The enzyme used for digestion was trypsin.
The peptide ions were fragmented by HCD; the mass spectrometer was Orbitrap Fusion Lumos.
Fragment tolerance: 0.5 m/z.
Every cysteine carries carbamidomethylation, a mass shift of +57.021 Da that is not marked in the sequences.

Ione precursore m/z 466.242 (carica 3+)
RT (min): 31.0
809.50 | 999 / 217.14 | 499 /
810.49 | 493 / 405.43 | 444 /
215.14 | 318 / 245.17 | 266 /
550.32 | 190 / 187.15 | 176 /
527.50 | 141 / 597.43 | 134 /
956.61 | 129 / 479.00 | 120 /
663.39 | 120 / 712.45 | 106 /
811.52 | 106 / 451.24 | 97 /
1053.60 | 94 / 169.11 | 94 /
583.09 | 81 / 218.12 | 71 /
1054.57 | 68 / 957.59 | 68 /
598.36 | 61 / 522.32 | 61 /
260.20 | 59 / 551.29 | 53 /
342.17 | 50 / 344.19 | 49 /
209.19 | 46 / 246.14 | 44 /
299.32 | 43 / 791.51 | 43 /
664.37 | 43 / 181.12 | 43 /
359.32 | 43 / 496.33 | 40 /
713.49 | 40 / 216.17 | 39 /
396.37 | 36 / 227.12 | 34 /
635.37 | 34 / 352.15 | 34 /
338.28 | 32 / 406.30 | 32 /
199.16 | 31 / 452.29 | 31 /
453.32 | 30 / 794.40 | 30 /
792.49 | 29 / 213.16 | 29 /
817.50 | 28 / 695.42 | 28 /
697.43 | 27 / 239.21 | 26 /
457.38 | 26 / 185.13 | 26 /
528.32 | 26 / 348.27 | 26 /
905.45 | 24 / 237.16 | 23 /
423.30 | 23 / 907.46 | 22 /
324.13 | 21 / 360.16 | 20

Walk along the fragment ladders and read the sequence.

The precursor is at m/z 466.242, its charge is 3+, and its neutral mass is 1395.704 Da.

y-ion series, C-terminus onward, starting at 19.018 (water plus a proton):
y2 260.20: +241.18 = tentatively K/Q + L/I, order unknown
y3 359.32: +99.12 = V
y4 496.33: +137.01 = H
y5 597.43: +101.10 = T
y6 712.45: +115.02 = D
y7 809.50: +97.05 = P
y8 956.61: +147.11 = F
y9 1053.60: +96.99 = P
Subtracting the last y ion from MH+: 343.11 = an open gap

We read the b series from the N-terminus, starting from a proton (1.007):
b2 215.14: +214.13 = tentatively D + V, or L/I + T, order unknown
b3 344.19: +129.05 = E

The steps fix <gap 214.13>EPFPDTHV<gap 241.18>, where a mass stands for residues that they leave open.

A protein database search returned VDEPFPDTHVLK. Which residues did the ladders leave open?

214.13 = VD (calculated 214.095)
241.18 = LK (calculated 241.179)
The peptide's calculated mass is 1395.703 Da.

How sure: 0.99
Matched peaks:
m/z 187.15: a2+
m/z 215.14: b2+
m/z 260.20: y2+
m/z 344.19: b3+
m/z 359.32: y3+
m/z 405.43: y7++
m/z 423.30: b4-H2O+
m/z 451.24: b8++
m/z 479.00: y8++
m/z 496.33: y4+
m/z 527.50: y9++
m/z 583.09: y10-H2O++
m/z 597.43: y5+
m/z 598.36: y5+ iso1
m/z 695.42: y6-NH3+
m/z 712.45: y6+
m/z 713.49: y6+ iso1
m/z 791.51: y7-H2O+
m/z 809.50: y7+
m/z 810.49: y7+ iso1
m/z 956.61: y8+
m/z 957.59: y8+ iso1
m/z 1053.60: y9+
m/z 1054.57: y9+ iso1